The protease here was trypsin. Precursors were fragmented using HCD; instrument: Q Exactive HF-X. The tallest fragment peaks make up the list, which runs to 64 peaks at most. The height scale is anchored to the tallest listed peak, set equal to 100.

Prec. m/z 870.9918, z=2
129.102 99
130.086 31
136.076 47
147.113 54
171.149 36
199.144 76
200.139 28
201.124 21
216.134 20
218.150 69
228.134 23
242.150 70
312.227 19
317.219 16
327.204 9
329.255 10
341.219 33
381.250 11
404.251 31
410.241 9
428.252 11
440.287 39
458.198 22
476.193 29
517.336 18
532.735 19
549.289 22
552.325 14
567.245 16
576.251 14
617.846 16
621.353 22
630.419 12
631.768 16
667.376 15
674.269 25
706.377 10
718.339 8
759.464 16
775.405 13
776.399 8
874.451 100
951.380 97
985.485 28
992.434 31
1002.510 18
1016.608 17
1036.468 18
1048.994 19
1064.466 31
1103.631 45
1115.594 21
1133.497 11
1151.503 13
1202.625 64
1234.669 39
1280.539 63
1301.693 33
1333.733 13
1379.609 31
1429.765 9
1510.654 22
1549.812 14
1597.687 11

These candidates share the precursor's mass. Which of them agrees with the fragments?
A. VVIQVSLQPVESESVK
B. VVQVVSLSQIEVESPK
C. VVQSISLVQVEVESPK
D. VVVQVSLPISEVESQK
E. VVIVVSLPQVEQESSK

A
Number of matched b and y ions: 11 for A, 3 for B, 3 for C, 2 for D and 4 for E.

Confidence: 0.99
Annotated peaks: 129.102 -> y1-18, 130.086 -> y1-17, 147.113 -> y1, 171.149 -> a2, 199.144 -> b2, 312.227 -> b3, 341.219 -> internal-VIQ, 428.252 -> internal-IQVS, 440.287 -> b4, 549.289 -> y5, 706.377 -> y13-18^2+, 874.451 -> y8, 985.485 -> y9-17, 1002.510 -> y9, 1115.594 -> y10, 1202.625 -> y11, 1301.693 -> y12, 1429.765 -> y13
Likely interfering peptide: GREDESYNISEVMSKEEILSVAK [z=3] - 218.150 -> y2, 317.219 -> y3, 404.251 -> y4, 458.198 -> b4, 517.336 -> y5, 630.419 -> y6, 674.269 -> b6, 759.464 -> y7, 951.380 -> b8, 1064.466 -> b9, 1103.631 -> y10, 1151.503 -> b10, 1234.669 -> y11, 1280.539 -> b11, 1333.733 -> y12, 1379.609 -> b12, 1510.654 -> b13, 1549.812 -> y14, 1597.687 -> b14